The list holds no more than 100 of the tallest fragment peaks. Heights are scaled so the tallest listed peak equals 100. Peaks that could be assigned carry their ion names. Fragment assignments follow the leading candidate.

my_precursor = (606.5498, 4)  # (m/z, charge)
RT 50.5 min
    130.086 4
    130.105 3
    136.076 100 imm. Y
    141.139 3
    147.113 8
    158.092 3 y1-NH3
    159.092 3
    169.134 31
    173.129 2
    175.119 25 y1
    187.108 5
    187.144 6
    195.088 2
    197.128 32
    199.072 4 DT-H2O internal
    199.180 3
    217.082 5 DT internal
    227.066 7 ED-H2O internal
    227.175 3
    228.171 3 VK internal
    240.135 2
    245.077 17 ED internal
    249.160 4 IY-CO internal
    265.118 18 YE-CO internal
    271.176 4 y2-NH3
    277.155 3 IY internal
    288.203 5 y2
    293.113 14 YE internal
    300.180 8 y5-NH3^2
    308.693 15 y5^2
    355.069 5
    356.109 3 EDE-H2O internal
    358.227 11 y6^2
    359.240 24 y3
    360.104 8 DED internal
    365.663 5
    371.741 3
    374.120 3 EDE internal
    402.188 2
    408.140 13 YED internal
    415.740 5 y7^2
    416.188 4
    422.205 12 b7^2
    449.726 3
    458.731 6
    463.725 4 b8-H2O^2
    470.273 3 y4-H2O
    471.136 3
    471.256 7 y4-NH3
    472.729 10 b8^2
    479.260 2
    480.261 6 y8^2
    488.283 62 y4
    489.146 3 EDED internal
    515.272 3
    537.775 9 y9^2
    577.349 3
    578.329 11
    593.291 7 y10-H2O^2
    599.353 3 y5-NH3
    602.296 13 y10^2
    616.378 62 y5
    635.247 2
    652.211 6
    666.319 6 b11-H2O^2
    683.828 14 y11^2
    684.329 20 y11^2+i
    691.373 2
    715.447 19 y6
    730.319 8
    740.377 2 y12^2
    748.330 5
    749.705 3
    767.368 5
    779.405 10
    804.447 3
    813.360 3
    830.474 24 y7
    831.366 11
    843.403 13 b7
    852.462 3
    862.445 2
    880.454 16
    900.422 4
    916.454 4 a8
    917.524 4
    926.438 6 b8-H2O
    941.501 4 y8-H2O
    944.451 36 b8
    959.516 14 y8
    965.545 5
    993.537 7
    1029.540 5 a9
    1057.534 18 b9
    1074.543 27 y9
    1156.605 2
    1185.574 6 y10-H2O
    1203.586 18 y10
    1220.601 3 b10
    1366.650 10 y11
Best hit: (ac)-LGLMRDDTIYEDEDVKEAIR
Match confidence: very high, 99%
Not ruled out: none in contention
Modified residues: acetylation on the N-terminus
Molecular formula: C103H167N27O38S
Monoisotopic mass: 2422.1686 Da
Precursor error: +0.6 ppm
Intensity explained: 74%
Protein: Cytochrome b-c1 complex subunit 7 (UQCRB, P14927)
Position in protein: 30-49
Residues whose order the peaks leave open: L1-D7

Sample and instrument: Taxon: Homo sapiens. Sample details: clinical group: histologically normal; time: fetal; material: heart; extract: SDS-PAGE gel protein fractionation; method: gel fractionation, LTQ Orbitrap Velos; fraction: 24. The proteins underwent trypsin digestion. Peptides were fragmented with HCD.